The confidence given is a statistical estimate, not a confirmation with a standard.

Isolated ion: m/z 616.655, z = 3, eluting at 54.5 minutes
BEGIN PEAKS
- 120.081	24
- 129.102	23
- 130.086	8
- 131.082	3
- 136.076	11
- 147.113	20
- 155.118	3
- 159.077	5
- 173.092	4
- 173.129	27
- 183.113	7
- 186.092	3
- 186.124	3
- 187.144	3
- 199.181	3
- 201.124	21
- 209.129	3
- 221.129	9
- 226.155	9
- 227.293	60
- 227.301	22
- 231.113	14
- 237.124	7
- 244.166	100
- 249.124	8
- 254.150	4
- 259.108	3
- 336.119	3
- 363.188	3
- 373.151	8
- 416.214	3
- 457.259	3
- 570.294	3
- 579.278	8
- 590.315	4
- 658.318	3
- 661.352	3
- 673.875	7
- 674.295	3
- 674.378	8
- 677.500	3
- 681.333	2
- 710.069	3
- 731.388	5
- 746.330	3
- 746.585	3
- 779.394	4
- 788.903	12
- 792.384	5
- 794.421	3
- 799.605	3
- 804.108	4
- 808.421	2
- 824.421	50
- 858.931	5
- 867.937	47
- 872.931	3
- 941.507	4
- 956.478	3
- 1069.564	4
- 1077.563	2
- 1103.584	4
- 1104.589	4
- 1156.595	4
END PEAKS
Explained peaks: y1-H2O at 129.102 | y1-NH3 at 130.086 | int SA-CO at 131.082 | immonium Y at 136.076 | y1 at 147.113 | int SA at 159.077 | a2 at 173.129 | b2-H2O at 183.113 | b2 at 201.124 | y2-H2O at 226.155 | y2 at 244.166 | b3-H2O at 254.150 | int YGD at 336.119 | y4 at 416.214 | b11-NH3^2+ at 570.294 | y5 at 579.278 | y12^2+ at 673.875 | y12^2+ 13C at 674.378 | y13^2+ at 731.388 | y7 at 779.394 | y14^2+ at 788.903 | y15^2+ at 824.421 | y16-H2O^2+ at 858.931 | y16^2+ at 867.937 | b9 at 941.507 | b10 at 1069.564 | y10 at 1077.563 | b11 at 1156.595
Matches:
1) LSADDIRGIQSLYGDPK 0.99
Share of listed intensity explained: 63%; Protein: Macrophage metalloelastase (MMP12, P39900); Protein's organism: Homo sapiens; Observed mass: 1846.943 Da

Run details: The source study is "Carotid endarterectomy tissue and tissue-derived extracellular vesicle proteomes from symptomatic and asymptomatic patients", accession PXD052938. Sample species: Homo sapiens. Proteolysis: trypsin. Acquisition: HCD on Orbitrap Exploris 480.